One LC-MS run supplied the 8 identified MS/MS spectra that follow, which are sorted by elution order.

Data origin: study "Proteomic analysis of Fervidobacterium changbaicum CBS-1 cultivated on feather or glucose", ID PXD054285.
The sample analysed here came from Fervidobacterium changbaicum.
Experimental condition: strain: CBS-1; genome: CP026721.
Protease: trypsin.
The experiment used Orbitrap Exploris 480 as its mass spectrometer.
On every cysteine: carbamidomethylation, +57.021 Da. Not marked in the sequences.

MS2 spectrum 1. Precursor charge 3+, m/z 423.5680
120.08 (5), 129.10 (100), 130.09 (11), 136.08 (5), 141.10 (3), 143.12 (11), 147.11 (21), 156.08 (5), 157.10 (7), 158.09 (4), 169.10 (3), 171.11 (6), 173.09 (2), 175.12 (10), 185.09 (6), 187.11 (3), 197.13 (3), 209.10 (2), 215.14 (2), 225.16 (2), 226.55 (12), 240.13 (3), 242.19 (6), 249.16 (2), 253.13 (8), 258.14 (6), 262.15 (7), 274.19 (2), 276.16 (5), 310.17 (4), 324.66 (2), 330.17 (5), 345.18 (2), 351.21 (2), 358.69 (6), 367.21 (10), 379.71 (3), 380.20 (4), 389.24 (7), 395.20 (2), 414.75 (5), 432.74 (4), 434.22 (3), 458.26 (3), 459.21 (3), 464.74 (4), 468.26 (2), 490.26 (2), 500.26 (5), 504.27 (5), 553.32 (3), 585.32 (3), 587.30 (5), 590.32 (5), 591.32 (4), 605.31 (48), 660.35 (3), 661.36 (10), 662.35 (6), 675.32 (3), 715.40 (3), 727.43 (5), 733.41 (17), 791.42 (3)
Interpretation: VAVAHGM(+15.99)ANVKR (confidence 0.90)
Error: +0.2 ppm
Neutral mass: 1267.682 Da
Fragment assignments: 143.12 is a2, 158.09 is y1-NH3, 171.11 is b2, 175.12 is y1, 242.19 is a3, 432.74 is y8-CH4SO 2+, 434.22 is b9 2+, 464.74 is y8 2+, 500.26 is y9 2+, 553.32 is y11-CH4SO 2+, 585.32 is y11 2+, 727.43 is y7-CH4SO, 791.42 is y7

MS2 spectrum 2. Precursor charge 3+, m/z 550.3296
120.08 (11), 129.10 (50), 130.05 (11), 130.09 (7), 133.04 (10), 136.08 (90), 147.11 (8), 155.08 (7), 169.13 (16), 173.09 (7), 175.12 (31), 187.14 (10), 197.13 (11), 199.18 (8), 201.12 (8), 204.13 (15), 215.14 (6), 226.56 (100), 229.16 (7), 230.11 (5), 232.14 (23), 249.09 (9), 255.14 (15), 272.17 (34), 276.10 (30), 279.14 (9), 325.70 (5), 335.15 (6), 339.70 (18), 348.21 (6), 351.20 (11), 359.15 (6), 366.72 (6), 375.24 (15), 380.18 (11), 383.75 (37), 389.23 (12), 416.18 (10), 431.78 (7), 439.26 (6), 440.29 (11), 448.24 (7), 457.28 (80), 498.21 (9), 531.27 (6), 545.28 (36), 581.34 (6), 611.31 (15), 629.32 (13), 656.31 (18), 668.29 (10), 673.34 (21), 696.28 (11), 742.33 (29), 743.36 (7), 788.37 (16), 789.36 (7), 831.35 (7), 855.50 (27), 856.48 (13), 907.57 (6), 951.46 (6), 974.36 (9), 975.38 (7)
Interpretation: KIKNNPVLIGDPGVGK (confidence 0.90)
Error: -0.1 ppm
Neutral mass: 1647.967 Da
Fragment assignments: 129.10 is y1-H2O, 130.09 is y1-NH3, 147.11 is y1, 204.13 is y2, 339.70 is b6-NH3 2+, 348.21 is b6 2+, 389.23 is b7-NH3 2+, 457.28 is y5, 581.34 is b5-NH3, 629.32 is y7, 855.50 is y9, 907.57 is b8

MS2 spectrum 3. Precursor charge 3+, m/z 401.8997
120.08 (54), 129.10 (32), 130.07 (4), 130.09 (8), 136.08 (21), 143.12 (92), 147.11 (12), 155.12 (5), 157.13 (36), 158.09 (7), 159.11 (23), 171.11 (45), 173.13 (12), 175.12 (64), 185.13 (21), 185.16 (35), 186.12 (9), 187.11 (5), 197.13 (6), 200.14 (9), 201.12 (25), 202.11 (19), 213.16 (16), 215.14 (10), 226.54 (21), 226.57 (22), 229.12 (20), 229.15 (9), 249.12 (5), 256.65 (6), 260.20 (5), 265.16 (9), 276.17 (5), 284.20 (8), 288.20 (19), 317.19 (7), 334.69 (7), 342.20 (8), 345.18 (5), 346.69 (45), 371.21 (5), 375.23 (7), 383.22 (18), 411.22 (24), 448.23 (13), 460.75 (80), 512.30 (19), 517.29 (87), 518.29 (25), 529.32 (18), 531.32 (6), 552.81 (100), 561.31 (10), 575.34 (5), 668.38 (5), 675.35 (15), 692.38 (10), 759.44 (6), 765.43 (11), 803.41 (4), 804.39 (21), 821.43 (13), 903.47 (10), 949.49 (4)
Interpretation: VAIVEYPTRR (confidence 0.99)
Error: +0.1 ppm
Neutral mass: 1202.677 Da
Fragment assignments: 136.08 is imm Y, 143.12 is a2, 157.13 is internal AI-CO, 158.09 is y1-NH3, 171.11 is b2, 175.12 is y1, 185.13 is internal AI, 185.16 is internal IV-CO, 201.12 is internal VE-CO, 213.16 is internal IV, 229.12 is internal VE, 256.65 is y4-NH3 2+, 265.16 is y4 2+, 284.20 is b3, 342.20 is internal IVE, 346.69 is y5 2+, 411.22 is y6 2+, 460.75 is y7 2+, 512.30 is y4-NH3, 517.29 is y8 2+, 529.32 is y4, 552.81 is y9 2+, 675.35 is y5-NH3, 692.38 is y5, 803.41 is y6-H2O, 804.39 is y6-NH3, 821.43 is y6, 903.47 is y7-NH3

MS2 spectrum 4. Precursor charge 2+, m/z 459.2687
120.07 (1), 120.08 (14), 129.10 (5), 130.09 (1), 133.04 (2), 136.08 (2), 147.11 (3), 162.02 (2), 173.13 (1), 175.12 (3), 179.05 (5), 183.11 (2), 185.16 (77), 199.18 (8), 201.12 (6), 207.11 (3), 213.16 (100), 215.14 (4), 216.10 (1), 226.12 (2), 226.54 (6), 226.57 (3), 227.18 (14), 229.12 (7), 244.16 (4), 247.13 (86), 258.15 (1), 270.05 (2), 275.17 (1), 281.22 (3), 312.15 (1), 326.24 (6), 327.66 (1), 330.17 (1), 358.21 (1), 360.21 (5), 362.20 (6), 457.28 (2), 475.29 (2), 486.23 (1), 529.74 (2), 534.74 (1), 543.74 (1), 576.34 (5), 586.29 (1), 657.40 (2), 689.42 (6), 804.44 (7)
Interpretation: IDITLSQK (confidence 0.90)
Error: -0.1 ppm
Neutral mass: 916.523 Da
Fragment assignments: 129.10 is y1-H2O, 130.09 is y1-NH3, 147.11 is y1, 201.12 is a2, 229.12 is b2, 258.15 is y2-NH3, 275.17 is y2, 362.20 is y3, 457.28 is y4-H2O, 576.34 is y5, 689.42 is y6, 804.44 is y7

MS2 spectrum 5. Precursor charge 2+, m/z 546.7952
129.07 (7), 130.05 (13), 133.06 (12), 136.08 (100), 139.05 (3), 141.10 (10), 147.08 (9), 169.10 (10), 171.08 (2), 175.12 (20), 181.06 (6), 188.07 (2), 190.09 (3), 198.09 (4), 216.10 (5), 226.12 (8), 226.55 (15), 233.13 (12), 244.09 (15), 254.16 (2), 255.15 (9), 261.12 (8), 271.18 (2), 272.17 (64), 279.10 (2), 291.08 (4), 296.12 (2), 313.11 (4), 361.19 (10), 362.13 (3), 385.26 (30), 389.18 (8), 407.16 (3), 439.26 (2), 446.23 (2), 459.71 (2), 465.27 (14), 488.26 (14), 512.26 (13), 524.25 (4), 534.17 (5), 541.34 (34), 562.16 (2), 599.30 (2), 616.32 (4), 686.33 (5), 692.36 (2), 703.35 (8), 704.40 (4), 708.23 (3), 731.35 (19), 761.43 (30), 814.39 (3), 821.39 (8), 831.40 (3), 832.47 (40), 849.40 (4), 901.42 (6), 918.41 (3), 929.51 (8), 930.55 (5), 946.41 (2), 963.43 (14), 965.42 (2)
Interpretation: YPAGYPGVIR (confidence 0.99)
Error: -0.5 ppm
Neutral mass: 1091.576 Da
Fragment assignments: 129.07 is internal AG, 136.08 is imm Y, 141.10 is internal PA-CO, 169.10 is internal PA, 175.12 is y1, 226.12 is internal PAG, 233.13 is a2, 261.12 is b2, 271.18 is y5 2+, 361.19 is a4, 389.18 is b4, 465.27 is y9 2+, 541.34 is y5, 761.43 is y7, 832.47 is y8

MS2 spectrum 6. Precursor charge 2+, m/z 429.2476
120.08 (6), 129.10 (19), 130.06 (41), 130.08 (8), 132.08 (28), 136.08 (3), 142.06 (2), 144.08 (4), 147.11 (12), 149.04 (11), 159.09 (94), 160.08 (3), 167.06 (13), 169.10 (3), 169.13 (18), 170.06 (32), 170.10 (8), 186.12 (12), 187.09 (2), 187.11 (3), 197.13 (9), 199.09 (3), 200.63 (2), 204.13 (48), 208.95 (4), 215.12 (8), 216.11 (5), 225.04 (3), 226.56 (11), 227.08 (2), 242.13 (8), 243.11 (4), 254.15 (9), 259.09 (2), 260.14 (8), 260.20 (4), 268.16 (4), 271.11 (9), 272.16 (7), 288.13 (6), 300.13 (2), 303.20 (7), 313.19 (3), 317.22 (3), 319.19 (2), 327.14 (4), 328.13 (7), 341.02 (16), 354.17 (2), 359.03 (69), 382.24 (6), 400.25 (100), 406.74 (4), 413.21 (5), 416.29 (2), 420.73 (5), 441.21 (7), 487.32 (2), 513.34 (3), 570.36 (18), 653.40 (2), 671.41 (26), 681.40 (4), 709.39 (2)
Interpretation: WTGIPVGK (confidence 0.99)
Error: -0.0 ppm
Neutral mass: 856.481 Da
Fragment assignments: 129.10 is y1-H2O, 130.08 is y1-NH3, 147.11 is y1, 159.09 is imm W, 169.13 is internal PV-CO, 186.12 is y2-H2O, 187.11 is y2-NH3, 197.13 is internal PV, 200.63 is y4 2+, 204.13 is y2, 254.15 is internal PVG, 260.14 is a2, 268.16 is internal GIP, 272.16 is internal TGI, 288.13 is b2, 303.20 is y3, 327.14 is b3-H2O, 382.24 is y4-H2O, 400.25 is y4, 420.73 is precursor-NH3 2+, 513.34 is y5, 570.36 is y6, 653.40 is y7-H2O, 671.41 is y7

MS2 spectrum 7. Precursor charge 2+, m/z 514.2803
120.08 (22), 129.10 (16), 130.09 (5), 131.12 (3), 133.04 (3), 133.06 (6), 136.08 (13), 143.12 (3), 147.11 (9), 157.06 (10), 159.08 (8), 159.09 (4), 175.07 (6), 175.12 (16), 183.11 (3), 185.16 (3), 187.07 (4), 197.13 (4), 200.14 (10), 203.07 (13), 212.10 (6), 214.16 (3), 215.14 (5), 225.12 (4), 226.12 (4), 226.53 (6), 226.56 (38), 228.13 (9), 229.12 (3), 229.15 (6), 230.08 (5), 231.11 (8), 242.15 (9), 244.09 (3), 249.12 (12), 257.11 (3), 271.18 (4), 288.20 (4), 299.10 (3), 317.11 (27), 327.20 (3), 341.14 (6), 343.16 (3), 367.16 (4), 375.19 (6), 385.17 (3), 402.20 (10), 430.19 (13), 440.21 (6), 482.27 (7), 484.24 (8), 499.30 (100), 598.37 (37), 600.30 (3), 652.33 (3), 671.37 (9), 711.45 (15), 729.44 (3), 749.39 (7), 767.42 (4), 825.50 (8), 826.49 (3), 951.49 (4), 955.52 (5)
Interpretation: SDNLVPNIR (confidence 0.99)
Error: +0.2 ppm
Neutral mass: 1026.546 Da
Fragment assignments: 175.07 is a2, 175.12 is y1, 197.13 is internal VP, 200.14 is internal NL-CO, 203.07 is b2, 212.10 is internal PN, 228.13 is internal NL, 230.08 is internal DN, 271.18 is y2-NH3, 288.20 is y2, 299.10 is b3-H2O, 317.11 is b3, 327.20 is internal NLV, 343.16 is internal DNL, 402.20 is a4, 430.19 is b4, 482.27 is y4-NH3, 499.30 is y4, 598.37 is y5, 711.45 is y6, 825.50 is y7

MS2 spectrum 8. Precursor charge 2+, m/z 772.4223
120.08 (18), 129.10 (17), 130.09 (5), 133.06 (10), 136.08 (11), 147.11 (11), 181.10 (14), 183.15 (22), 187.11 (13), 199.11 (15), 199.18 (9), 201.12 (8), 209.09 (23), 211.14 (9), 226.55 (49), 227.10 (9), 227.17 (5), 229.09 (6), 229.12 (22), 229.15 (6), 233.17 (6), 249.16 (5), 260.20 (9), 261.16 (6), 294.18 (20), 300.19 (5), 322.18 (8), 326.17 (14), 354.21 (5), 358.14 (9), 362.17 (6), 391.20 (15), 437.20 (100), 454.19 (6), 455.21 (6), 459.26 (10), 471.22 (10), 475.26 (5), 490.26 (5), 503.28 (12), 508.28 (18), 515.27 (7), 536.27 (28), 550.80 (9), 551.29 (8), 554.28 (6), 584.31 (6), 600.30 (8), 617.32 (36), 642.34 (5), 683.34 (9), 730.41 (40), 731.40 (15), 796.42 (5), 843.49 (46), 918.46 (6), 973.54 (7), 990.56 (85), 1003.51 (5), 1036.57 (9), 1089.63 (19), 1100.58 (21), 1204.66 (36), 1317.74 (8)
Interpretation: EPIDVFLINNELK (confidence 0.99)
Error: +0.4 ppm
Neutral mass: 1542.830 Da
Fragment assignments: 120.08 is imm F, 129.10 is y1-H2O, 130.09 is y1-NH3, 147.11 is y1, 183.15 is internal PI-CO, 199.11 is a2, 199.18 is internal LI-CO, 201.12 is internal ID-CO, 209.09 is b2-H2O, 211.14 is internal PI, 227.10 is b2, 227.17 is internal LI, 229.09 is internal NN, 229.12 is internal ID, 233.17 is internal FL-CO, 260.20 is y2, 261.16 is internal FL, 322.18 is b3-H2O, 326.17 is internal PID, 358.14 is internal NNE, 362.17 is internal DVF, 437.20 is b4-H2O, 455.21 is b4, 471.22 is internal INNE, 475.26 is internal IDVF, 503.28 is y4, 536.27 is b5-H2O, 554.28 is b5, 600.30 is y5-NH3, 617.32 is y5, 683.34 is b6-H2O, 730.41 is y6, 796.42 is b7-H2O, 843.49 is y7, 973.54 is y8-NH3, 990.56 is y8, 1089.63 is y9, 1204.66 is y10, 1317.74 is y11